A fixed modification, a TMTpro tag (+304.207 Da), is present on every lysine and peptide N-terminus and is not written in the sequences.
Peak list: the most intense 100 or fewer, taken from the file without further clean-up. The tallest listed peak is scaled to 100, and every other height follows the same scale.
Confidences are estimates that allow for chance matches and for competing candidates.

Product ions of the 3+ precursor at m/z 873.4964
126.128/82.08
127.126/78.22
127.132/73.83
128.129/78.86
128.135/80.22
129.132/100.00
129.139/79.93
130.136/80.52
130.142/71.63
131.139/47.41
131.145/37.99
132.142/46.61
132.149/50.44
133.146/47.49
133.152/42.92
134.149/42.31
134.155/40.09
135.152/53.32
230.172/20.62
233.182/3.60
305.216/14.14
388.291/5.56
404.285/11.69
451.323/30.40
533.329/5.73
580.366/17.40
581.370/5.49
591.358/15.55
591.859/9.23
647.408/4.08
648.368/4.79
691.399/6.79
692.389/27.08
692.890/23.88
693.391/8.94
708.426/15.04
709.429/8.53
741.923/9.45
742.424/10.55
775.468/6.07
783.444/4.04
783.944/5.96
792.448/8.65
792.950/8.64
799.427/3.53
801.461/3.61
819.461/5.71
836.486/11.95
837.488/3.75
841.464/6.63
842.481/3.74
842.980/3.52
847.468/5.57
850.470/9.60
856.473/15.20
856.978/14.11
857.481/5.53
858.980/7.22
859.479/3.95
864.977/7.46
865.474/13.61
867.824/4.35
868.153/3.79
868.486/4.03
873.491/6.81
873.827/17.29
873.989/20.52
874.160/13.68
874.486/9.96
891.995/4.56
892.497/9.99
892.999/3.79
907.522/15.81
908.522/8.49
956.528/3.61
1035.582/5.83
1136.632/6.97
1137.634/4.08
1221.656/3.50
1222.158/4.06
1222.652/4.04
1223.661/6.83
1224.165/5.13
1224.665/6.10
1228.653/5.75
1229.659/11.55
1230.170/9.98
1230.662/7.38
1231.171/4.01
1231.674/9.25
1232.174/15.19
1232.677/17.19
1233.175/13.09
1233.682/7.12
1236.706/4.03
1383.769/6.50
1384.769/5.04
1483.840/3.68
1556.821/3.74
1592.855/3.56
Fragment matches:
mz,ion
451.323,y1 +K
580.366,y2 +E
708.426,y3 +Q
836.486,y4 +Q
907.522,y5 +A
1035.582,y6 +Q
1136.632,y7 +T
404.285,b1 +V
533.329,b2 +E
591.358,b5++ +KTD
1383.769,b7 +SD
692.389,b7++
741.923,b8++ +V
792.448,b9++ +T
856.473,b10++ +Q
891.995,b11++ +A
691.399,y3-NH3
819.461,y4-NH3
783.444,b9-H2O++
847.468,b10-H2O++
867.824,prec-NH3+++
873.491,prec+++
305.216,intact tag
126.128,reporter ion
127.126,reporter ion
127.132,reporter ion
128.129,reporter ion
128.135,reporter ion
129.132,reporter ion
129.139,reporter ion
130.136,reporter ion
130.142,reporter ion
131.139,reporter ion
131.145,reporter ion
132.142,reporter ion
132.149,reporter ion
133.146,reporter ion
133.152,reporter ion
134.149,reporter ion
134.155,reporter ion
135.152,reporter ion
581.370,y2 isotope
591.859,b5++ isotope
692.890,b7++ isotope
693.391,b7++ 2nd isotope
709.429,y3 isotope
742.424,b8++ isotope
783.944,b9-H2O++ isotope
792.950,b9++ isotope
837.488,y4 isotope
856.978,b10++ isotope
857.481,b10++ 2nd isotope
868.153,prec-NH3+++ isotope
868.486,prec-NH3+++ 2nd isotope
873.827,prec+++ isotope
874.160,prec+++ 2nd isotope
908.522,y5 isotope
1137.634,y7 isotope
1384.769,b7 isotope
Top candidate: VEKTDSDVTQAQQEK (99%)
Mods: only the fixed ones
Elemental formula: C93[13C]21H191N23[15N]6O39
Monoisotopic mass: 2617.4381 Da
Error: +11.2 ppm
Backbone bonds with an ion: 11 of 14
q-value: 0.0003
Protein: Protein angel homolog 2 (Angel2, Q8K1C0)
Residues: 417-431
Protein's organism: Mus musculus

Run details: Material from Mus musculus was analysed. Conditions of this sample: run type: fraction series; material: cerebellum; fraction: 64. Protease used: trypsin. For these measurements the instrument was Orbitrap Exploris 480 and fragmentation was done by HCD.